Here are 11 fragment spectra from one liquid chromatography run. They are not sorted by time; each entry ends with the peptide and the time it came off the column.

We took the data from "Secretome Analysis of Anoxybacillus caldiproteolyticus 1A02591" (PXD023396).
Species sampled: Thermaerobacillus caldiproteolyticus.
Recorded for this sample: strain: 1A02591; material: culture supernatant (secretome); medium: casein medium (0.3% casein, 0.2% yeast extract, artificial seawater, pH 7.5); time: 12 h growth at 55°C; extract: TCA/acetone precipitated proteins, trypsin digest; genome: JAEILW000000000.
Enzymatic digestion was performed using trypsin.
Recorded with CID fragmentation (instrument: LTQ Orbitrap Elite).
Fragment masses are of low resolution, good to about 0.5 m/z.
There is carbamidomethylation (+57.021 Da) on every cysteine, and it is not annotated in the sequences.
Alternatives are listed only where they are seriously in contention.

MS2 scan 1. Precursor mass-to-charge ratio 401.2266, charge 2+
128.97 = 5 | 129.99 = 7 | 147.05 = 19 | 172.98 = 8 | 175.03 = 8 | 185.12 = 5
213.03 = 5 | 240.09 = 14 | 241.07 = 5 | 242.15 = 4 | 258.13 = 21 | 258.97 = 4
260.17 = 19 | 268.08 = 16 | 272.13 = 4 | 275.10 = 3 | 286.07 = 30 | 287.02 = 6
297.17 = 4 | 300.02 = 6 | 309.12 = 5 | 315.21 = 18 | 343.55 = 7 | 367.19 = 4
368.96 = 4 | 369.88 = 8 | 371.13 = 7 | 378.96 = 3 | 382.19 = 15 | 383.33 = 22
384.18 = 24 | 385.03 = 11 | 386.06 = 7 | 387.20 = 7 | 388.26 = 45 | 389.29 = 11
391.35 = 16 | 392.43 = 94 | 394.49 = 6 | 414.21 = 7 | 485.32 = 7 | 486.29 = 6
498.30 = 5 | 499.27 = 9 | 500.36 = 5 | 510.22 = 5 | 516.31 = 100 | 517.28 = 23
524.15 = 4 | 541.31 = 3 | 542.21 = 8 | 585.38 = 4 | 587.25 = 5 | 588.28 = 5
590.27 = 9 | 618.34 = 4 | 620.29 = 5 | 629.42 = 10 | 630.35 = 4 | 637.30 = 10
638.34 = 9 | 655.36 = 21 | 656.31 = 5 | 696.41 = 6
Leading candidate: DGLQQLK
Confidence in the match: 0.99
Next best: none close
Peak assignments: y1 = 147.05, y2 = 260.17, y3 = 388.26, y4 = 516.31, y5 = 629.42, y5^2+ = 315.21, b2 = 172.98, b3 = 286.07, b4 = 414.21, b5 = 542.21, b6 = 655.36, y4-18 = 498.30, y4-17 = 499.27, b3-18 = 268.08, b5-18 = 524.15, b6-18 = 637.30, a3 = 258.13, parent-18^2+ = 392.43, y3 M+1 = 389.29, y4 M+1 = 517.28, y5 M+1 = 630.35, b6 M+1 = 656.31
Retention time: 37.3 min

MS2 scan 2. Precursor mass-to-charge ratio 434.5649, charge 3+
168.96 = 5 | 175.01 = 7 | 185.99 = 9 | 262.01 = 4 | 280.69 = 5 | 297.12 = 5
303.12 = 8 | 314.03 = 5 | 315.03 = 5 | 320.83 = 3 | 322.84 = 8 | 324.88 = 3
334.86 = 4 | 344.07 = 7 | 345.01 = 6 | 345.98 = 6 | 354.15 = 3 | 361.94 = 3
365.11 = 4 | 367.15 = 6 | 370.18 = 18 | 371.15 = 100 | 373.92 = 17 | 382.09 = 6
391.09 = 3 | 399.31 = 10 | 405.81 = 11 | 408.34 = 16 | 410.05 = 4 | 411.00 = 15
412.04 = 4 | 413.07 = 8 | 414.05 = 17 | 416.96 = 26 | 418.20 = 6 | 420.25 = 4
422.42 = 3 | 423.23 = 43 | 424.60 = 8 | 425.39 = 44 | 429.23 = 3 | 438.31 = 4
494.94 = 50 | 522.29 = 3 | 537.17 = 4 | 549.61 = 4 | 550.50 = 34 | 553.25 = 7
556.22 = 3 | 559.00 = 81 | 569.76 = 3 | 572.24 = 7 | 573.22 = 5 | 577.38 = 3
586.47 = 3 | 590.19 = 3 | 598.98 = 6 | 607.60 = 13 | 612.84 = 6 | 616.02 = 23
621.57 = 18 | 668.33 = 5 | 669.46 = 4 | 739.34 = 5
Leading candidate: ANQLEGEKEKR
Confidence in the match: 0.99
Next best: none close
Peak assignments: y1 = 175.01, y2 = 303.12, y6^2+ = 373.92, y8^2+ = 494.94, y9^2+ = 559.00, y10^2+ = 616.02, y10^3+ = 411.00, b2 = 185.99, b3 = 314.03, b5 = 556.22, y3-18 = 414.05
Retention time: 15.4 min

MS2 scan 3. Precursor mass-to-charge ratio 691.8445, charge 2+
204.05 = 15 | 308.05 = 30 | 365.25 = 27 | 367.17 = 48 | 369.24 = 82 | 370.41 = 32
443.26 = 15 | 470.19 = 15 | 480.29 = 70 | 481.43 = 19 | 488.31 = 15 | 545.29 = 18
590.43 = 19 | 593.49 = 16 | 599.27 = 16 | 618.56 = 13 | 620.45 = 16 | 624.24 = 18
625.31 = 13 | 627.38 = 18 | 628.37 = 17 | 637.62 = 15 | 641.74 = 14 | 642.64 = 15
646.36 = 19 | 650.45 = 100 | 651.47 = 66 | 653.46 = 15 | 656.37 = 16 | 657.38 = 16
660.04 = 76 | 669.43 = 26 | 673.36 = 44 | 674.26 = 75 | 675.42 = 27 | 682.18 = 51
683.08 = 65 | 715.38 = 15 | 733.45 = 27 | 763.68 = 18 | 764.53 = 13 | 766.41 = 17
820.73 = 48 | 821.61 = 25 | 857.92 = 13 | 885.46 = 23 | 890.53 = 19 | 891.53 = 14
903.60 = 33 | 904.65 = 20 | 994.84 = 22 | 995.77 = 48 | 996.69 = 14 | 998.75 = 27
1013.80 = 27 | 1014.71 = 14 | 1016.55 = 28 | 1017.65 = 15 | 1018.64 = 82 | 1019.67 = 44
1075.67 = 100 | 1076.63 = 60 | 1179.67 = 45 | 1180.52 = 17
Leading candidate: M[Oxidation]CGPTGIGILYGK
Confidence in the match: 0.99
Next best: none close
Peak assignments: y2 = 204.05, y3 = 367.17, y4 = 480.29, y5 = 593.49, y6 = 650.45, y7 = 763.68, y8 = 820.73, y10 = 1018.64, y11 = 1075.67, y12^2+ = 618.56, b2 = 308.05, b3 = 365.25, b6 = 620.45, b7 = 733.45, b9 = 903.60, b10 = 1016.55, b11 = 1179.67, b5-18 = 545.29, b7-18 = 715.38, b9-18 = 885.46, parent-18^2+ = 683.08, y4 M+1 = 481.43, y8 M+1 = 821.61, b9 M+1 = 904.65, b10 M+1 = 1017.65, y10 M+1 = 1019.67, y11 M+1 = 1076.63, b11 M+1 = 1180.52
Retention time: 79.9 min

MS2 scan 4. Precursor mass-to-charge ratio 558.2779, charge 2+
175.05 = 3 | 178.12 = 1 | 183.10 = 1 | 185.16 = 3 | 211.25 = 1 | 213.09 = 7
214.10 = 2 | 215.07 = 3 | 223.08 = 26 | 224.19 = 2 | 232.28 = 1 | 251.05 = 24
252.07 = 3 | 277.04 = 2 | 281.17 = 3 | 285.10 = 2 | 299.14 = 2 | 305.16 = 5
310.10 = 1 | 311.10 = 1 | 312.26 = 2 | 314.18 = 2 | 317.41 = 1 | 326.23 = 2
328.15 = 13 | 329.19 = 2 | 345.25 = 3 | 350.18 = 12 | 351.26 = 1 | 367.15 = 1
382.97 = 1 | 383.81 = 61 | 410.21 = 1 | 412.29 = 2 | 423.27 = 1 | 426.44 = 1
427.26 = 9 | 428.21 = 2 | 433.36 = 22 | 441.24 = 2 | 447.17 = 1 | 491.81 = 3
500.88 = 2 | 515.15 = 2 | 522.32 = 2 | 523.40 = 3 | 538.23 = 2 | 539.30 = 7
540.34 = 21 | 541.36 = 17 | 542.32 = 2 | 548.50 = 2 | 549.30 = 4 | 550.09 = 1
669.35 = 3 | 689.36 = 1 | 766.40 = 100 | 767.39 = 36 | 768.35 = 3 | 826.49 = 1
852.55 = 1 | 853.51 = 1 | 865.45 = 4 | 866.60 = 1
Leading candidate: SYVPIEHRD
Confidence in the match: 0.99
Next best: none close
Peak assignments: y3 = 427.26, y5 = 669.35, y6 = 766.40, y6^2+ = 383.81, y7 = 865.45, y7^2+ = 433.36, b2 = 251.05, b3 = 350.18, y4-18 = 538.23, y4-17 = 539.30, a2 = 223.08, parent-18^2+ = 549.30, b3 M+1 = 351.26, y3 M+1 = 428.21, y6 M+1 = 767.39, y7 M+1 = 866.60
Retention time: 33.7 min

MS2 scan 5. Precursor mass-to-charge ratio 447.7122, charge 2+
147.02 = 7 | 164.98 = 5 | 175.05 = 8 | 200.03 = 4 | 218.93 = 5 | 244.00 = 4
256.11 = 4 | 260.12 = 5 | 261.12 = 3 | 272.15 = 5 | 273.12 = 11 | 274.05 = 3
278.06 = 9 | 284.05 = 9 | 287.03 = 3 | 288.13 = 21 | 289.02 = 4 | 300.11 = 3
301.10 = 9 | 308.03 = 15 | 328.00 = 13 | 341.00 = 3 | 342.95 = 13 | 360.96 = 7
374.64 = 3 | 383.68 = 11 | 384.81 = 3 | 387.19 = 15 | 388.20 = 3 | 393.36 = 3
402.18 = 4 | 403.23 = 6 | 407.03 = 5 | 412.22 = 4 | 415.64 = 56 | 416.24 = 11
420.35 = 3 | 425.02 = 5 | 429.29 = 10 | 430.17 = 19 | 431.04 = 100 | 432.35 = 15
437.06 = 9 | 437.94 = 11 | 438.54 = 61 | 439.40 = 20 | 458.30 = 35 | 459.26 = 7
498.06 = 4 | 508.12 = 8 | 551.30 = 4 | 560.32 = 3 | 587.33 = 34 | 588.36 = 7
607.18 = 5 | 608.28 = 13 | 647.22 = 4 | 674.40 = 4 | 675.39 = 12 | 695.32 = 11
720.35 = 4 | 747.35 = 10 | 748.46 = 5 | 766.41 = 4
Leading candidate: M[Oxidation]CEAVLR
Confidence in the match: 0.99
Next best: none close
Peak assignments: y1 = 175.05, y2 = 288.13, y3 = 387.19, y4 = 458.30, y5 = 587.33, y6 = 747.35, b2 = 308.03, b3 = 437.06, b4 = 508.12, b5 = 607.18, b6 = 720.35, parent-18^2+ = 438.54, y3 M+1 = 388.20, y4 M+1 = 459.26, y5 M+1 = 588.36, y6 M+1 = 748.46
Retention time: 30.5 min

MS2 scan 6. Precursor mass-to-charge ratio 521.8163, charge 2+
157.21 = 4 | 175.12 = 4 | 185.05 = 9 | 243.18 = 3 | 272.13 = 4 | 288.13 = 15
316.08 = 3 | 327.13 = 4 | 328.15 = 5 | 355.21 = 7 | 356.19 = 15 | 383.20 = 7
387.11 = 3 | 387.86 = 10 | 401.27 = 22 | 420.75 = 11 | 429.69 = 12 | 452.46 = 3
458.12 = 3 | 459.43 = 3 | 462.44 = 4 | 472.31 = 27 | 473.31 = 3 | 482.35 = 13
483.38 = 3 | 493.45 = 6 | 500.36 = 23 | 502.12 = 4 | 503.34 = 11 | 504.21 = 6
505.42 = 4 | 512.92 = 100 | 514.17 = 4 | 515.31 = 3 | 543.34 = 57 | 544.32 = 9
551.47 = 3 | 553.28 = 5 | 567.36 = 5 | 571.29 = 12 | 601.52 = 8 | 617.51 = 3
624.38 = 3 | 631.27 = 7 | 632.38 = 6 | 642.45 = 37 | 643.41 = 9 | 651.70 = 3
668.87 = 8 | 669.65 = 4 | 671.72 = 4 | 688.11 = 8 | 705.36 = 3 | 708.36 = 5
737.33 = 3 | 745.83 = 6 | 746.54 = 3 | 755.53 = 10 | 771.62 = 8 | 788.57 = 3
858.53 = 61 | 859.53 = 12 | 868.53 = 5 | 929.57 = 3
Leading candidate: LASEVAAILR
Confidence in the match: 0.99
Next best: none close
Peak assignments: y1 = 175.12, y2 = 288.13, y4 = 472.31, y5 = 543.34, y6 = 642.45, y7 = 771.62, y8 = 858.53, y8^2+ = 429.69, y9 = 929.57, b2 = 185.05, b3 = 272.13, b5 = 500.36, b6 = 571.29, b8 = 755.53, b9 = 868.53, y8-18^2+ = 420.75, b5-18 = 482.35, b6-18 = 553.28, b7-18 = 624.38, b4 or y3 = 401.27, parent-18^2+ = 512.92, y4 M+1 = 473.31, b5-18 M+1 = 483.38, y5 M+1 = 544.32, y6 M+1 = 643.41, y8 M+1 = 859.53
Retention time: 81.9 min

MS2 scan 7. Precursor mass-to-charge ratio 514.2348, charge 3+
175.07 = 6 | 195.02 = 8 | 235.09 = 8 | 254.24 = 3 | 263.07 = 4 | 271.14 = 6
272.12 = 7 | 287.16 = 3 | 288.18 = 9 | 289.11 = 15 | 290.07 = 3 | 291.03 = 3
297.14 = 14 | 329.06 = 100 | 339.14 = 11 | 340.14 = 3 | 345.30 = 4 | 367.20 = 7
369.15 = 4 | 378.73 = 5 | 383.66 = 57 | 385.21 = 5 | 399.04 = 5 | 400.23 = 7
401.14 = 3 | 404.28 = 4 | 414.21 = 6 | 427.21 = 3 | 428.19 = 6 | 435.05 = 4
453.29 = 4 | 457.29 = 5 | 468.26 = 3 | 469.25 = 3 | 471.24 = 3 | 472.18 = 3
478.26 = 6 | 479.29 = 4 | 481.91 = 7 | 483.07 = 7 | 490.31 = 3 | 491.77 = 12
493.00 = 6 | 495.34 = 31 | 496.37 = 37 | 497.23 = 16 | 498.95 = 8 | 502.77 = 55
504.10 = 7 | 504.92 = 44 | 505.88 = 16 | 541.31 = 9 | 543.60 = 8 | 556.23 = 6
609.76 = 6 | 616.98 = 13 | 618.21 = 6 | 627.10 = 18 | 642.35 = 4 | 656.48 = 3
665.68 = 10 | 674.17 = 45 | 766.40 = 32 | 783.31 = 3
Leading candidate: GHNFSLNETHDNR
Confidence in the match: 0.99
Next best: none close
Peak assignments: y1 = 175.07, y2 = 289.11, y3 = 404.28, y4 = 541.31, y5 = 642.35, y10^2+ = 616.98, y11^2+ = 674.17, y12^3+ = 495.34, b2 = 195.02, b6^2+ = 329.06, b11^2+ = 627.10, b9-18^2+ = 491.77
Retention time: 27.2 min

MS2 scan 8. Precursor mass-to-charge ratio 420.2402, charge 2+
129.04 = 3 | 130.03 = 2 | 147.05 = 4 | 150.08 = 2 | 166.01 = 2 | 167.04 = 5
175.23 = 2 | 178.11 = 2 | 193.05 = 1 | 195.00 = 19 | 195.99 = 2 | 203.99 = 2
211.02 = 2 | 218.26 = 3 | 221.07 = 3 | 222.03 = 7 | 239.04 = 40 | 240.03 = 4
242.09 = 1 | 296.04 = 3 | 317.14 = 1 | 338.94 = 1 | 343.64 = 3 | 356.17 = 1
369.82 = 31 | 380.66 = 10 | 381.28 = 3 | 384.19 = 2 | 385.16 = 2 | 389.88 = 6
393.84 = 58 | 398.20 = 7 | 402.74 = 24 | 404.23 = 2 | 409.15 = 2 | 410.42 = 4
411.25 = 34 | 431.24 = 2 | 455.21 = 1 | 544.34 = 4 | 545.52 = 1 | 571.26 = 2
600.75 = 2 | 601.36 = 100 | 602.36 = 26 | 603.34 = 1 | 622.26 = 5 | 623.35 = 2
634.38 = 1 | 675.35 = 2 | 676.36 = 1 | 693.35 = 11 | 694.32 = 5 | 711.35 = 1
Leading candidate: THGINVAK
Confidence in the match: 0.99
Next best: none close
Peak assignments: y1 = 147.05, y2 = 218.26, y4 = 431.24, y5 = 544.34, y6 = 601.36, y7^2+ = 369.82, b2 = 239.04, b3 = 296.04, b6 = 622.26, b7 = 693.35, y1-18 = 129.04, b2-18 = 221.07, b7-18 = 675.35, a4 = 381.28, parent-18^2+ = 411.25, y5 M+1 = 545.52, y6 M+1 = 602.36, b6 M+1 = 623.35, b7 M+1 = 694.32
Retention time: 20.0 min

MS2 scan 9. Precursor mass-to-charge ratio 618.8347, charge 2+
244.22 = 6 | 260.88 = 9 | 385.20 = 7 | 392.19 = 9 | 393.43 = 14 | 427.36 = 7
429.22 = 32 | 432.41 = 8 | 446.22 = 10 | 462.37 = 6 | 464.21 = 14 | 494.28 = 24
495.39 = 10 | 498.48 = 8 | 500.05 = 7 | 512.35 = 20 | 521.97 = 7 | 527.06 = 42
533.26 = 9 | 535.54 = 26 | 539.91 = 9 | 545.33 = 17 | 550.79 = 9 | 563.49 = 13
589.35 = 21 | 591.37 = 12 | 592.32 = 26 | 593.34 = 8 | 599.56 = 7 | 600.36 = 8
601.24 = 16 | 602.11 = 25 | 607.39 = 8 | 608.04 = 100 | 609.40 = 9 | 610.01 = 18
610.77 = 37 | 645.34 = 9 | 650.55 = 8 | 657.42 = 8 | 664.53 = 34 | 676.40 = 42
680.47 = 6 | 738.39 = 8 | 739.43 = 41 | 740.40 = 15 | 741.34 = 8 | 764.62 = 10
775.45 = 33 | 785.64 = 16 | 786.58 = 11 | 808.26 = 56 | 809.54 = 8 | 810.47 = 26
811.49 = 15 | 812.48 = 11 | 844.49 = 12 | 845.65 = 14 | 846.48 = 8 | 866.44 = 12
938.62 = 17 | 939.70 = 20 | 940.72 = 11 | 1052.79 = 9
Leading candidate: IAIEAFYPNAK
Confidence in the match: 0.99
Next best: none close
Peak assignments: y4 = 429.22, y5 = 592.32, y6 = 739.43, y7 = 810.47, y9^2+ = 527.06, b4 = 427.36, b5 = 498.48, b6 = 645.34, parent-18^2+ = 610.01, parent-17^2+ = 610.77, y5 M+1 = 593.34, y6 M+1 = 740.40, y7 M+1 = 811.49
Retention time: 82.3 min

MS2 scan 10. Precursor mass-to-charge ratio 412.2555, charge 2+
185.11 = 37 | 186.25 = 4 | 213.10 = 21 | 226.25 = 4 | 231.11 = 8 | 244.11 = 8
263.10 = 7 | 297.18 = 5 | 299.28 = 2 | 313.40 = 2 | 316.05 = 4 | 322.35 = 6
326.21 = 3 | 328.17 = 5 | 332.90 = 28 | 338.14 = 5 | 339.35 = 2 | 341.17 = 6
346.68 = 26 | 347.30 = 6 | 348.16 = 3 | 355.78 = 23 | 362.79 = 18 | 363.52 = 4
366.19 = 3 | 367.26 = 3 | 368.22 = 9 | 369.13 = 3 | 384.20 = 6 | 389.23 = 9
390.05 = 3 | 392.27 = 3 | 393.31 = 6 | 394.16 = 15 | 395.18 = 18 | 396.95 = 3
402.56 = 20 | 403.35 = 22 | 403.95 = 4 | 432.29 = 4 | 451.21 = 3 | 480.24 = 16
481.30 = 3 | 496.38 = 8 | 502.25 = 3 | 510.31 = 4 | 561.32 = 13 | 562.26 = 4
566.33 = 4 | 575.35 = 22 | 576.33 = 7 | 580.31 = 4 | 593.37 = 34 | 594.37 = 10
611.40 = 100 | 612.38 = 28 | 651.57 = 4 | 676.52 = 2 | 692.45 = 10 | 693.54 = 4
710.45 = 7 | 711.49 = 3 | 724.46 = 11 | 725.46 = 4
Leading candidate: VIDKHVL
Confidence in the match: 0.99
Next best: none close
Peak assignments: y2 = 231.11, y3 = 368.22, y4 = 496.38, y5 = 611.40, y6 = 724.46, y6^2+ = 362.79, b2 = 213.10, b3 = 328.17, b5 = 593.37, b6 = 692.45, b6^2+ = 346.68, b5-18 = 575.35, a2 = 185.11, parent-18^2+ = 403.35, y5 M+1 = 612.38, b6 M+1 = 693.54, y6 M+1 = 725.46
Retention time: 33.1 min

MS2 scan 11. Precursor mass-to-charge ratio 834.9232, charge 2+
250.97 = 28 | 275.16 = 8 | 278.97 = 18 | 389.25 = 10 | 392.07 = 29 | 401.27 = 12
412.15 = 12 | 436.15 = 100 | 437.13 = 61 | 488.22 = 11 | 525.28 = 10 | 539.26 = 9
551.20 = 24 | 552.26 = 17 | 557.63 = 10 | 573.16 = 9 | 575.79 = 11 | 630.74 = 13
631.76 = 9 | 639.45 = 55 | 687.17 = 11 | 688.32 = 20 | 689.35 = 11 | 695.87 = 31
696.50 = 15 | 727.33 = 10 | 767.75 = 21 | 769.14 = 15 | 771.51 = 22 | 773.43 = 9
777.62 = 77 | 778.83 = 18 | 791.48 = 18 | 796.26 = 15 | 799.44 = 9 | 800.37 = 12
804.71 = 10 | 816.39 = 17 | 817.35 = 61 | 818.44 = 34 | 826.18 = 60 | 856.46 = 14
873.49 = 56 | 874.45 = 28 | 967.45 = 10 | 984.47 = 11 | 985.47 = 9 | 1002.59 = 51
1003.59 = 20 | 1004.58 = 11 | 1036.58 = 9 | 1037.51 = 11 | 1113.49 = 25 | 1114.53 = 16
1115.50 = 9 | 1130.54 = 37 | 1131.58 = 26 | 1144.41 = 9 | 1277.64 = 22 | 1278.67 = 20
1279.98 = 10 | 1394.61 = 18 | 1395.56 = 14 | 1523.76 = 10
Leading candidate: DYLFQEGQYLHKK
Confidence in the match: 0.99
Next best: none close
Peak assignments: y2 = 275.16, y3 = 412.15, y4 = 525.28, y5 = 688.32, y6 = 816.39, y7 = 873.49, y8 = 1002.59, y9 = 1130.54, y10 = 1277.64, y10^2+ = 639.45, y11^2+ = 695.87, y12^2+ = 777.62, b2 = 278.97, b3 = 392.07, b4 = 539.26, b6 = 796.26, b9 = 1144.41, b11 = 1394.61, y6-17 = 799.44, y7-17 = 856.46, y8-18 = 984.47, y9-17 = 1113.49, a2 = 250.97, parent-18^2+ = 826.18, y5 M+1 = 689.35, y7 M+1 = 874.45, y8 M+1 = 1003.59, y9-17 M+1 = 1114.53, y9 M+1 = 1131.58, y10 M+1 = 1278.67, b11 M+1 = 1395.56
Retention time: 63.2 min